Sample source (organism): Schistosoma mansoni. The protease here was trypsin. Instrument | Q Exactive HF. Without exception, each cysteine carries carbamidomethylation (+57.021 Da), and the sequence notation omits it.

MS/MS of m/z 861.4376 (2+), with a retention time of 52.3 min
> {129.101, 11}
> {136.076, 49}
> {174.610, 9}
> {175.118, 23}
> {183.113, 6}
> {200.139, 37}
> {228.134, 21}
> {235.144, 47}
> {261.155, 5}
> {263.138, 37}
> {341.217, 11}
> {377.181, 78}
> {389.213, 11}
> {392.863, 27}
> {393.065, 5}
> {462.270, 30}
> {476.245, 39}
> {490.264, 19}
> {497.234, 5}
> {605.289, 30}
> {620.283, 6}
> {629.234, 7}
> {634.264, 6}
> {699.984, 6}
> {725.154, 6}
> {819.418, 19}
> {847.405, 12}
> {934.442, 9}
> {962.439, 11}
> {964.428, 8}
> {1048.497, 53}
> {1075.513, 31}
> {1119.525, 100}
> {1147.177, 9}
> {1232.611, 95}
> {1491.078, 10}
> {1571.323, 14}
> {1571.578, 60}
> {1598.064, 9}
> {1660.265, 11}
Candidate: YVNILANDTIESGANK (prob. 99%)
Mods: none
Elemental formula: C74H120N20O27
Theoretical neutral mass: 1720.8632 Da
Precursor error: -1.5 ppm
Intensity explained: 71%
Cleavages seen: 11 of 15
Organism: Schistosoma mansoni
Measured neutral mass: 1720.861 Da
Order taken from the database: Y1-V2, T9-I10, G13-A14, N15-K16
Interpreted peaks:
y11 1119.525
y12 1232.611
b3 377.181
y10 1048.497
Y immonium 136.076
a2 235.144
y5 476.245
b2 263.138
internal-NI-CO 200.139
a4 462.270
y6 605.289
internal-NI 228.134
b4 490.264
y8 819.418
y4 389.213
internal-NIL 341.217
y1-H2O 129.101
y9 934.442
y2 261.155